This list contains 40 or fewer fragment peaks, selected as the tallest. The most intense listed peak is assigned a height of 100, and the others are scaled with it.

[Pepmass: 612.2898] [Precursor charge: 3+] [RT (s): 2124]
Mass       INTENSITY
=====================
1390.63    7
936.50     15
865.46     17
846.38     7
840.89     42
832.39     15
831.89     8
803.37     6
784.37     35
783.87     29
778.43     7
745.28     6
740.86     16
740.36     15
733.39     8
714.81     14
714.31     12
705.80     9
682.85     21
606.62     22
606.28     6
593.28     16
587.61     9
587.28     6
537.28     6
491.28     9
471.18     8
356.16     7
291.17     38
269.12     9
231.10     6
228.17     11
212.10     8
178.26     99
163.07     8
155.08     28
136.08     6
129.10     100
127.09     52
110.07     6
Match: GPNSDGSFHASSSLTVKSG (99%)
Mods: none | Explained intensity: 65% | Bond coverage: 12 of 18 | From protein: IgG receptor FcRn large subunit p51 (FCGRT, P55899) | Residues: 250-268
Annotated peaks: 163.07 y2; 291.17 y3; 491.28 y5; 778.43 y8; 865.46 y9; 936.50 y10; 537.28 y11^2; 682.85 y14^2; 740.36 y15^2; 783.87 y16^2; 840.89 y17^2; 593.28 y18^3; 155.08 b2; 269.12 b3; 356.16 b4; 471.18 b5; 831.89 y17-18^2; 832.39 y17-17^2; 745.28 b8-17; 714.31 b15-18^2; 127.09 a2; 606.28 parent-18^3; 606.62 parent-17^3; 212.10 internal PN; 228.17 internal VK; 110.07 immonium H; 714.81 b15-18^2+i; 740.86 y15^2+i; 784.37 y16^2+i

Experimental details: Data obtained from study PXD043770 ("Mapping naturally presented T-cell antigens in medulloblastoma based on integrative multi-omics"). Organism: Homo sapiens. The sample: material: brain tumor tissue; clinical group: medulloblastoma; extract: HLA class II immunoprecipitation (Tü39 and L243). Undigested sample; no protease applied. Fragmentation: HCD; instrument: Orbitrap Fusion Lumos.